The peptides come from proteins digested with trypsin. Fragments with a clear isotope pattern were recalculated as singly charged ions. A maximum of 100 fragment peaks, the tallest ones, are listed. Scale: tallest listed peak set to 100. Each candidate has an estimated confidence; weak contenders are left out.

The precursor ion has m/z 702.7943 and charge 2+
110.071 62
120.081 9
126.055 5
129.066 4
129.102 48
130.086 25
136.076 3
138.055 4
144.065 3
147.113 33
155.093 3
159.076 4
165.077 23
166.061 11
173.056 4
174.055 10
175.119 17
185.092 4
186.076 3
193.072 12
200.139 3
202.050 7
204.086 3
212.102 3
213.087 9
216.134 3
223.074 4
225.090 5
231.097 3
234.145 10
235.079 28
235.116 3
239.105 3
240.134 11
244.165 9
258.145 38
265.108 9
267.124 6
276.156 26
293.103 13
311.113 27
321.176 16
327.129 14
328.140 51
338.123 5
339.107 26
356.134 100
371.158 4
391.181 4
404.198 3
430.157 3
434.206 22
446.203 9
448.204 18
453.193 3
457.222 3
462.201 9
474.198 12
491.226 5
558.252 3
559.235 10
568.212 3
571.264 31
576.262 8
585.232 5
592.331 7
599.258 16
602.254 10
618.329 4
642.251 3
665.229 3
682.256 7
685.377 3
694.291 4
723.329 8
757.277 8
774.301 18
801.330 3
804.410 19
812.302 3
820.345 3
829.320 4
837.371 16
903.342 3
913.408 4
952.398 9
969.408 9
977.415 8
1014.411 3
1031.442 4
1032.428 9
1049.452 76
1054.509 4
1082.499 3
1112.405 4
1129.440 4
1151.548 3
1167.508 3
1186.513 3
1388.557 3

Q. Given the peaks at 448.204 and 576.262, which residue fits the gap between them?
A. Here the gap is 128.058, a match for glutamine (Q) with its residue mass of 128.059.

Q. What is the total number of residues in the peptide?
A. The peptide is 11 residues long.

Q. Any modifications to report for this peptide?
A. Yes, it is modified: dioxidation on W1.

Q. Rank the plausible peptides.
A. W(diox)HPDNFQGDEK - 90%

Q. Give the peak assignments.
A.
110.071  immonium H
120.081  immonium F
129.102  y1-H2O
130.086  y1-NH3
147.113  y1
173.056  internal GD
185.092  internal PD-CO
213.087  internal PD
235.116  internal HP
258.145  y2-H2O
276.156  y2
327.129  internal PDN
328.140  a2
338.123  b2-H2O
356.134  b2
391.181  y3
430.157  internal QGDE
448.204  y4
453.193  b3
474.198  internal PDNF
558.252  y5-H2O
559.235  y5-NH3
568.212  b4
576.262  y5
602.254  internal PDNFQ
665.229  b5-NH3
682.256  b5
723.329  y6
801.330  a6
812.302  b6-NH3
820.345  y7-NH3
829.320  b6
837.371  y7
952.398  y8
1014.411  b8
1031.442  y9-H2O
1032.428  y9-NH3
1049.452  y9
1112.405  b9-NH3
1129.440  b9
1186.513  y10

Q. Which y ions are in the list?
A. y1, y2, y3, y4, y5, y6, y7, y8, y9 and y10.